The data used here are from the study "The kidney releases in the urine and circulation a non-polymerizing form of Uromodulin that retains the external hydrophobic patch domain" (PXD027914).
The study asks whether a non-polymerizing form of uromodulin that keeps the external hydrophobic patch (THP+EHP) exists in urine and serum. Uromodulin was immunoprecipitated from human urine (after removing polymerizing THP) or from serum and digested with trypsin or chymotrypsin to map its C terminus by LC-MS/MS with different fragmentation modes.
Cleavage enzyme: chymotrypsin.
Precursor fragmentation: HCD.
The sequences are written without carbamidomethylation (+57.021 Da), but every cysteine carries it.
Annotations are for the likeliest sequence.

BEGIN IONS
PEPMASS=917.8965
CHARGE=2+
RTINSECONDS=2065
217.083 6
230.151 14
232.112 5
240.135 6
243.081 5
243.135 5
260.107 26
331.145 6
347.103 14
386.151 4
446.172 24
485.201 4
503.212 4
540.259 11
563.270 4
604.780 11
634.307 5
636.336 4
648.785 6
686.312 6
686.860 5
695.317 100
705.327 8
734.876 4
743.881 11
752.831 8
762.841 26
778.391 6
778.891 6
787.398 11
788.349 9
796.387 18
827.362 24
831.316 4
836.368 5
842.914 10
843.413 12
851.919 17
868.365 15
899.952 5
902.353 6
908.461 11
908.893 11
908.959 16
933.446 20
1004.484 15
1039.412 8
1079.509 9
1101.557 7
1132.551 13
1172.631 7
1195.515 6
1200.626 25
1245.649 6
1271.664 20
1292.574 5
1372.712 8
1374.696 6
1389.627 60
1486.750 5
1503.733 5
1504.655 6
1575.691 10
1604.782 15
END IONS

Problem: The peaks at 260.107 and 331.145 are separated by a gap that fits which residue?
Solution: The difference is 71.038, which corresponds to alanine (A), residue mass 71.037.

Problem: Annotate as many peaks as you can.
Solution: y(6) = 796.387, y(7) = 933.446, y(8) = 1004.484, y(9) = 1132.551, y(10) = 1292.574, y(11) = 1389.627, y(11)²⁺ = 695.317, y(12) = 1504.655, y(12)²⁺ = 752.831, y(13) = 1575.691, y(13)²⁺ = 788.349, y(14)²⁺ = 868.365, b(2) = 260.107, b(3) = 331.145, b(4) = 446.172, b(7) = 831.316, b(8) = 902.353, b(9) = 1039.412, b(10) = 1195.515, b(11)²⁺ = 648.785, b(12)²⁺ = 705.327, b(13)²⁺ = 762.841, b(14)²⁺ = 827.362, y(11)-H2O²⁺ = 686.312, a(2) = 232.112, precursor-H2O²⁺ = 908.893, CAD internal = 347.103, PCQ internal = 386.151

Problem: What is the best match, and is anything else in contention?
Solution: VCADPCQAHRTLDEY
Confidence: 0.99
Next best: nothing close
Probably mixed in: TKTEELNREVATNSEL (2+, m/z 917.46): b(2) = 230.151, y(5) = 563.270, y(6) = 634.307, b(9) = 1101.557, b(10) = 1200.626, y(11) = 1245.649, b(11) = 1271.664, b(12) = 1372.712, y(12) = 1374.696, b(13) = 1486.750, y(13) = 1503.733, y(14) = 1604.782